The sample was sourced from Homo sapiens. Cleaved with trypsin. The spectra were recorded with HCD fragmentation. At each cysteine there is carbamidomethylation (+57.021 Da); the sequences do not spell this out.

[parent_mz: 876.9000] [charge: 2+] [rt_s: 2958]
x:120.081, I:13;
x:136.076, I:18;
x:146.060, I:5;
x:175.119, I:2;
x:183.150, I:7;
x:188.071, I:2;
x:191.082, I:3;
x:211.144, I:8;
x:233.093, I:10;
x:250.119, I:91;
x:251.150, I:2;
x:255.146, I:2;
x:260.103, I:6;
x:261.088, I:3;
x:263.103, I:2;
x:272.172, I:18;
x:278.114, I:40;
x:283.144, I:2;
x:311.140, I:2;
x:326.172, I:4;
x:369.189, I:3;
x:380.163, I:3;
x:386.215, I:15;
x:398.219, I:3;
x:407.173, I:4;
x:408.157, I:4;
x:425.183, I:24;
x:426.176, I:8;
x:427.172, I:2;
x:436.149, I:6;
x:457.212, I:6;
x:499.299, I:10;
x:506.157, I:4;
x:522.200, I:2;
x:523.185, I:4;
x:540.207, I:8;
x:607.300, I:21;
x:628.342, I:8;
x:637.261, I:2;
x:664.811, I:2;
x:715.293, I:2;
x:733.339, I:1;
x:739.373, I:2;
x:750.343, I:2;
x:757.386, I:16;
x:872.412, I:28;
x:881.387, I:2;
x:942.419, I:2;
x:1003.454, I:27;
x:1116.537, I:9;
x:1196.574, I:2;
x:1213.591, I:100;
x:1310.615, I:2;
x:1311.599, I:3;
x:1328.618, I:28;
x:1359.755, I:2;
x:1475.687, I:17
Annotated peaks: 120.081 immonium F; 136.076 immonium Y; 175.119 y1; 183.150 int(PL-CO); 211.144 int(PL); 250.119 a2; 255.146 y2-NH3; 260.103 b2-H2O; 261.088 b2-NH3; 263.103 int(FD); 272.172 y2; 278.114 b2; 283.144 int(YF-CO); 311.140 int(YF); 326.172 int(DPL); 369.189 y3-NH3; 386.215 y3; 407.173 b3-H2O; 408.157 b3-NH3; 425.183 b3; 457.212 int(DPLM); 499.299 y4; 522.200 b4-H2O; 523.185 b4-NH3; 540.207 b4; 607.300 y10++; 628.342 y5; 637.261 b5; 664.811 y11++; 715.293 int(PLMDEE); 739.373 y6-H2O; 750.343 b6; 757.386 y6; 872.412 y7; 881.387 b7; 1003.454 y8; 1116.537 y9; 1196.574 y10-NH3; 1213.591 y10; 1310.615 y11-H2O; 1311.599 y11-NH3; 1328.618 y11; 1475.687 y12
Ranked matches: {"NYFDPLMDEEINPR": 0.99}
Molecular formula: C77H113N19O26S | Intensity explained: 92% | Bond coverage: 12 of 13 | Protein match: Orofacial cleft 1 candidate gene 1 protein (OFCC1, Q8IZS5) | Protein positions: 92-105 | Species: Homo sapiens